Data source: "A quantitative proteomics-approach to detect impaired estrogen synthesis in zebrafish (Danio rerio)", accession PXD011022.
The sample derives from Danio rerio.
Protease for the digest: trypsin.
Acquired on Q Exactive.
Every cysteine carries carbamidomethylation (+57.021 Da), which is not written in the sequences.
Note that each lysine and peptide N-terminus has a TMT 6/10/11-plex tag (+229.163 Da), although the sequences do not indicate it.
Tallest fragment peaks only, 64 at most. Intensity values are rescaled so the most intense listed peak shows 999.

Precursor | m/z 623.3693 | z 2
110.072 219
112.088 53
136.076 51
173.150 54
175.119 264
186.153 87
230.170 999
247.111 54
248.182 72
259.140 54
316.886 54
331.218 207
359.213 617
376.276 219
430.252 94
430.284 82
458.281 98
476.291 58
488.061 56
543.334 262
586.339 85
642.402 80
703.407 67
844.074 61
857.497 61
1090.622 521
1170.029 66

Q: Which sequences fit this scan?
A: EALVSQLTR (prob. 99%)

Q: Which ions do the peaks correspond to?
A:
m/z 230.17: whole tag
m/z 359.21: b1
m/z 175.12: y1
m/z 543.33: b3
m/z 331.22: a1
m/z 430.25: b2
m/z 586.34: y5-H2O
m/z 642.40: b4
m/z 703.41: y6
m/z 857.50: b6
m/z 259.14: y2-NH3
m/z 112.09: R-NH3 immonium

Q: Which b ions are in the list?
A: b1, b2, b3, b4 and b6.

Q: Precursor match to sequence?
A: The calculated m/z comes out at 623.3718, for an error of -4.1 ppm.

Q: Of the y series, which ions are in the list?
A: y1 and y6.

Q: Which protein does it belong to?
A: Myosin heavy chain, fast skeletal muscle (zgc:66156, A0AB32TF38), residues 1298 to 1306; number of other genes with the same peptide: 9.